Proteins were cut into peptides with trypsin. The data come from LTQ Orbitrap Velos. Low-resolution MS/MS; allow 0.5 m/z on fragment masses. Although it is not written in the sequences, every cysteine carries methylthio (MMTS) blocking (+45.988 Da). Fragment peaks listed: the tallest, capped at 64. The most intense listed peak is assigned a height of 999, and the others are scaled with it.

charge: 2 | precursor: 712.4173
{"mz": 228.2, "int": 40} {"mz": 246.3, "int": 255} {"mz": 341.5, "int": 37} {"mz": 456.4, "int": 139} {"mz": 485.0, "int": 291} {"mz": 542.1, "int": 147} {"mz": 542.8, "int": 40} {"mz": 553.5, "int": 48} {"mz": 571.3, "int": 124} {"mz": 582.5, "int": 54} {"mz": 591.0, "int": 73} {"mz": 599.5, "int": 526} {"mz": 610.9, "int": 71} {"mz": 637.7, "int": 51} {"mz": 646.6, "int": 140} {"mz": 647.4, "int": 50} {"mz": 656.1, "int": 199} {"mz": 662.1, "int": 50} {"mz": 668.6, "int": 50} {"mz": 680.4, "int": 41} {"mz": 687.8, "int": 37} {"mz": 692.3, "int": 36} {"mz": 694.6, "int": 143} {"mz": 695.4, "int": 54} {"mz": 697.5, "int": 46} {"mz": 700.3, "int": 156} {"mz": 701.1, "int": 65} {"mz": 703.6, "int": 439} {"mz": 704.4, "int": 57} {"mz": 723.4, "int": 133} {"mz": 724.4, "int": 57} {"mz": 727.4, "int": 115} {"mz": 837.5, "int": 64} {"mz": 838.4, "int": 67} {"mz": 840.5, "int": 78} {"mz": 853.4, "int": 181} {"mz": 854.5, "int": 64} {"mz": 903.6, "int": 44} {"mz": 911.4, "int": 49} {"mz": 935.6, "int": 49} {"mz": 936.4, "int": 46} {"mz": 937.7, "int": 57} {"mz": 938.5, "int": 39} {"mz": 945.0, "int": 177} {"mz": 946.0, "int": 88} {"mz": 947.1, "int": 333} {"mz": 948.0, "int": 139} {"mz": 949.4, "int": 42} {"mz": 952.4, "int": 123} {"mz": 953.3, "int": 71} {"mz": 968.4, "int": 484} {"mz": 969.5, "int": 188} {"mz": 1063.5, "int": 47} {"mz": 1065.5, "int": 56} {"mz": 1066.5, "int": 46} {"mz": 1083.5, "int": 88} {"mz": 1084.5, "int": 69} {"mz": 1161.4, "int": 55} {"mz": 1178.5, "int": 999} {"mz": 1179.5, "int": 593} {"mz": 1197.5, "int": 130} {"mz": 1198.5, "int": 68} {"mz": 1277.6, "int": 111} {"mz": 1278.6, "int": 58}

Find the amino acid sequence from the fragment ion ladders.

Neutral precursor mass: 1422.820 Da, from m/z 712.4173 at charge 2+.

y series, C-terminal end first, starting from the mass of water plus a proton (19.018):
y2 246.3: +227.3 = maybe A + R, or K/Q + V, or L/I + N; order not shown
y(n) 571.3: +325.0 = a stretch that the mass alone does not identify
y(n) 727.4: +156.1 = R
y(n) 840.5: +113.1 = L/I
y(n) 911.4: +70.9 = A
y(n) 968.4: +57.0 = G
y(n) 1197.5: +229.1 = maybe D + N, or K/Q + T; order not shown
Whole peptide (MH+) minus the last y ion: 226.3 = maybe E + P, or L/I + L/I; order not shown

The b-ion series, read from the N-terminus, with a start of 1.007 (one proton):
b(n) 697.5: +696.5 = a stretch that the mass alone does not identify
b(n) 853.4: +155.9 = R
b(n) 1063.5: +210.1 = maybe L/I + P; order not shown
b(n) 1178.5: +115.0 = D
b(n) 1277.6: +99.1 = V
What is left from the last b ion to MH+ less water: 128.2 = K/Q

What the steps support is [226.3 Da][229.1 Da]GALR[210.1 Da]DV(K/Q); they leave the rest open. Each L may be isoleucine.

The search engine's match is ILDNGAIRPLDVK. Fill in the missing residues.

IL weighs 226.168, for the gap of 226.3.
DN weighs 229.070, for the gap of 229.1.
PL weighs 210.137, for the gap of 210.1.
Calculated mass 1422.819 Da; observed 1422.820 Da.

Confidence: 0.99
Marked peaks:
- 228.2: y2-H2O
- 246.3: y2
- 456.4: y8(2+) or b4
- 485.0: y9(2+)
- 542.1: y10(2+)
- 571.3: y5
- 599.5: y11(2+)
- 656.1: y12(2+)
- 680.4: b7-NH3
- 697.5: b7
- 703.6: parent-H2O(2+)
- 727.4: y6
- 840.5: y7
- 853.4: b8
- 854.5: b8+i
- 911.4: y8
- 968.4: y9
- 969.5: y9+i
- 1063.5: b10
- 1065.5: y10-NH3
- 1066.5: y10-NH3+i
- 1161.4: b11-NH3
- 1178.5: b11
- 1179.5: b11+i
- 1197.5: y11
- 1198.5: y11+i
- 1277.6: b12
- 1278.6: b12+i